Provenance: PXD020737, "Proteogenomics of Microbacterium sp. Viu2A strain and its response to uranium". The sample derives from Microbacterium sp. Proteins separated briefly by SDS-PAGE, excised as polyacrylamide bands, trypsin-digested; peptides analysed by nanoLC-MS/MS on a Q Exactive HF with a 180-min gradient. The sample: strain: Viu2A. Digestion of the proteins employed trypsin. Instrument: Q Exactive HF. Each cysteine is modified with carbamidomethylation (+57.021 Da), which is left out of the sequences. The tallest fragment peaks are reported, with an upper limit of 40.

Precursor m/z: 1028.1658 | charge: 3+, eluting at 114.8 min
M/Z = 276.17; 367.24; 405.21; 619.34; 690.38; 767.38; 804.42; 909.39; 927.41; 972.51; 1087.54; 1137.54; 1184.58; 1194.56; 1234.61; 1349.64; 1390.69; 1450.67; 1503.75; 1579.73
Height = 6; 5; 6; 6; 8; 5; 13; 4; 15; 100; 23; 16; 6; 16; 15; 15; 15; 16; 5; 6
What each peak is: 276.17 [y(2)] | 405.21 [y(3)] | 619.34 [y(5)] | 690.38 [y(6)] | 804.42 [y(7)] | 972.51 [y(9)] | 1087.54 [y(10)] | 1234.61 [y(11)] | 1349.64 [y(12)] | 1450.67 [y(13)] | 1579.73 [y(14)] | 767.38 [b(7)] | 927.41 [b(8)] | 1137.54 [b(10)] | 1194.56 [b(11)] | 1390.69 [b(13)] | 1503.75 [b(14)] | 909.39 [b(8)-H2O]
Top hit: AKGFDTFCPLGPVIETDFDPANATIETR
Match confidence: high, 99%
Mods: only the fixed ones | Chemical formula: C137H208N34O45S | Intensity explained: 96% | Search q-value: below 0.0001